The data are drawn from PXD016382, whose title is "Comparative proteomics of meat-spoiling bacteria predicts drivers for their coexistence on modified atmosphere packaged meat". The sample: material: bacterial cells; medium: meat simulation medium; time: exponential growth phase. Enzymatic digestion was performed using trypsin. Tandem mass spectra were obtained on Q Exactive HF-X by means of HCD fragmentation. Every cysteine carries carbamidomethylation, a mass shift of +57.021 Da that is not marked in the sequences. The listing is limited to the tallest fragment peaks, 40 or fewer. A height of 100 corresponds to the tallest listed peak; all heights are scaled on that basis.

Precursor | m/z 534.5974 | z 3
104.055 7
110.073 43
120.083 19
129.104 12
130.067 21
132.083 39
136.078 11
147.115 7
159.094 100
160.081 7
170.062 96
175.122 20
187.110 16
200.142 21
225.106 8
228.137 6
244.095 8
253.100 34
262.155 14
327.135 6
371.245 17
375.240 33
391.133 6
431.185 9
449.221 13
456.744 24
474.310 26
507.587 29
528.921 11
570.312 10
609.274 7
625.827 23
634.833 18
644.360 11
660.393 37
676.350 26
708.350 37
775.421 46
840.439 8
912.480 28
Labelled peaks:
  175.12 y1 +R
  262.16 y2 +S
  375.24 y3 +I
  474.31 y4 +V
  660.39 y5 +W
  775.42 y6 +D
  912.48 y7 +H
  456.74 y7(2+)
  570.31 y9(2+) +NI
  634.83 y10(2+) +E
  708.35 y11(2+) +M(+15.99)
  625.83 y10-H2O(2+)
  676.35 y11-CH4SO(2+)
  528.92 p-NH3(3+)
  200.14 NI-CO internal
  228.14 NI internal
  244.10 EN internal
  391.13 M(+15.99)EN internal
  104.06 imm. M
  110.07 imm. H
  159.09 imm. W
First choice: WM(+15.99)ENIHDWVISR
Confidence in the match: very high
PTMs: oxidation on M2
Theoretical neutral mass: 1600.7456 Da
Share of listed intensity explained: 60%
Backbone bonds with an ion: 10 of 11
Neutral mass: 1600.770 Da
Order not shown by the fragments: N4-I5